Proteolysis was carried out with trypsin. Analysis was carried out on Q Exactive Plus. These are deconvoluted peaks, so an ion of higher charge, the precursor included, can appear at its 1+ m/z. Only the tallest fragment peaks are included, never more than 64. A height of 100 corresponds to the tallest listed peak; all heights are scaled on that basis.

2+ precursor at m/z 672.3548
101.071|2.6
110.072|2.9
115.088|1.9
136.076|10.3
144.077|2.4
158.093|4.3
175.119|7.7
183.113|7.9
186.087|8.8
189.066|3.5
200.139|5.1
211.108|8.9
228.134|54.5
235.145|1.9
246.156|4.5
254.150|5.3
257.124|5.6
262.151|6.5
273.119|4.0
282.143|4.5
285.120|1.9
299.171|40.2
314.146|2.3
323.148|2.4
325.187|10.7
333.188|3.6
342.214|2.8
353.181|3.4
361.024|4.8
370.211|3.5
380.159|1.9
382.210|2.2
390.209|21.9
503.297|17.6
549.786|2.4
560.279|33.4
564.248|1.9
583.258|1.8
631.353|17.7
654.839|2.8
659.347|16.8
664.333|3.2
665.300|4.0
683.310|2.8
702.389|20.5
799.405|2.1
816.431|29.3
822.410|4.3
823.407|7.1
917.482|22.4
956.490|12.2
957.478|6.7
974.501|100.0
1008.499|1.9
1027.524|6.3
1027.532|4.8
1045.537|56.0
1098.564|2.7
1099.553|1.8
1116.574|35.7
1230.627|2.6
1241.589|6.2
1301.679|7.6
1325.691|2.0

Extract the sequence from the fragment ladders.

Precursor neutral mass is 1342.695 Da (m/z 672.3548, charge state 2+).

y ions read from the C-terminal end; the starting point is water plus a proton (19.018):
y1 175.119: +156.101 = R
y2 262.151: +87.032 = S
y3 333.188: +71.037 = A
y4 390.209: +57.021 = G
y5 503.297: +113.088 = L/I
y6 631.353: +128.056 = Q
y7 702.389: +71.036 = A
y8 816.431: +114.042 = N
y9 917.482: +101.051 = T
y10 974.501: +57.019 = G
y11 1045.537: +71.036 = A
y12 1116.574: +71.037 = A
y13 1230.627: +114.053 = N
What remains between the final y ion and the whole peptide (MH+)? 113.08 = L/I

In the b series, reading runs from the N-terminus and begins at a proton (1.007):
b2 228.134: +227.127 = a gap, perhaps A + R, or L/I + N, or Q + V
b3 299.171: +71.037 = A
b4 370.211: +71.040 = A

For the matched peptide, LNAAGTNAQLGASR, the calculated mass is 1342.695 Da. Caveat: nothing in these steps tells L from I.

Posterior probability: 99%
Marked peaks: 974.501 (y10), 1045.537 (y11), 228.134 (b2), 299.171 (b3), 1116.574 (y12), 816.431 (y8), 917.482 (y9), 390.209 (y4), 702.389 (y7), 631.353 (y6), 503.297 (y5), 956.490 (y10-18), 211.108 (b2-17), 186.087 (internal NA), 175.119 (y1), 823.407 (b9-18), 957.478 (y10-17), 262.151 (y2), 1027.524 (y11-18), 257.124 (internal NAA), 200.139 (a2), 282.143 (b3-17), 158.093 (y1-17), 273.119 (internal GTN), 333.188 (y3), 370.211 (b4), 353.181 (b4-17), 342.214 (a4), 1098.564 (y12-18), 101.071 (imm. Q), 1230.627 (y13), 549.786 (y12-18^2+), 314.146 (internal NAQ), 799.405 (y8-17), 1099.553 (y12-17)